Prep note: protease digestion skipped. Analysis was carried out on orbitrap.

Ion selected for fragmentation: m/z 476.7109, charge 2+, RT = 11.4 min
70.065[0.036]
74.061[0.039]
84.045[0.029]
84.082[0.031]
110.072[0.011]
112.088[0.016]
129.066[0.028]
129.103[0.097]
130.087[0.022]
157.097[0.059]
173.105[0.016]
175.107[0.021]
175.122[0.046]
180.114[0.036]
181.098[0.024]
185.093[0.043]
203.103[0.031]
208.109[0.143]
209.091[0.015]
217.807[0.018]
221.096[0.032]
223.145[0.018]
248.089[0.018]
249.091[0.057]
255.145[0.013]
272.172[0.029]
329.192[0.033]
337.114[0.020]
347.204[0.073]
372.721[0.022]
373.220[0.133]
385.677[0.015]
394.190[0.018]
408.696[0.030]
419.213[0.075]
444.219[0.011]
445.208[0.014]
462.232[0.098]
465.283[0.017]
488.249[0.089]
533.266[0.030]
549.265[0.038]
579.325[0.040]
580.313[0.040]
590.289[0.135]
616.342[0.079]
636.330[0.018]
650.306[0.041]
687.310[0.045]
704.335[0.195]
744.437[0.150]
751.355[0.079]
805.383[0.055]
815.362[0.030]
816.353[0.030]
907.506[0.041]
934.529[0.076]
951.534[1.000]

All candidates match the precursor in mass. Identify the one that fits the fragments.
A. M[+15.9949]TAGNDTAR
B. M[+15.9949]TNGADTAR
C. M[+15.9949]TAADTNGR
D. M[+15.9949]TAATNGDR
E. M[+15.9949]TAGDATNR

B, sequence M[+15.9949]TNGADTAR. Matched b and y ions: 6 for A, 8 for B, 4 for C, 4 for D and 4 for E.

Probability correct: 99%
Ions assigned: 175.12 -> y1, 347.20 -> y3, 462.23 -> y4, 533.27 -> y5, 590.29 -> y6, 704.34 -> y7, 805.38 -> y8, 249.09 -> b2, 329.19 -> y3-H2O, 444.22 -> y4-H2O, 445.21 -> y4-NH3, 687.31 -> y7-NH3, 394.19 -> y8-H2O^2, 185.09 -> b2-CH4SO, 221.10 -> a2, 74.06 -> imm T, 112.09 -> imm R-NH3